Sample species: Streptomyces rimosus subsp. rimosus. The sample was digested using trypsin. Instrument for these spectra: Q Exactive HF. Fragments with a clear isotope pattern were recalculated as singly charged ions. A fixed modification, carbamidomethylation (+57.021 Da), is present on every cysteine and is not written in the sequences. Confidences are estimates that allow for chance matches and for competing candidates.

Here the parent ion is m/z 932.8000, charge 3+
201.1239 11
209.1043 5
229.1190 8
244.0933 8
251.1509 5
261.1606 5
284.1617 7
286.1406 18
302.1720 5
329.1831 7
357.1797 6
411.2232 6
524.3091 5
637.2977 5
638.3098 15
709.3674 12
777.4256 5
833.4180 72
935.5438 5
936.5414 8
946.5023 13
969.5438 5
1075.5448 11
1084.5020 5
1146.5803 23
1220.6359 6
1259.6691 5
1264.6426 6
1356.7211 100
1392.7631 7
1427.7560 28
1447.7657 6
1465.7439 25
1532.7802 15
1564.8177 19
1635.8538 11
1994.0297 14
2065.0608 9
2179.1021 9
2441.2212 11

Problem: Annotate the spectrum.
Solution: y5 at 637.2977, y7 at 833.4180, y8 at 946.5023, y9 at 1075.5448, y10 at 1146.5803, y11 at 1259.6691, y12 at 1356.7211, y13 at 1427.7560, y14 at 1564.8177, y15 at 1635.8538, y19 at 1994.0297, y20 at 2065.0608, y21 at 2179.1021, b2 at 229.1190, b3 at 286.1406, b4 at 357.1797, a2 at 201.1239, a4 at 329.1831, AH internal at 209.1043, DGA internal at 244.0933, PLAE internal at 411.2232, PLAEI internal at 524.3091

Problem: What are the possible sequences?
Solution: LDGAFNNAGMGIAHAPLAEIPVAEFDR
P(correct): 99%
Other candidates: none close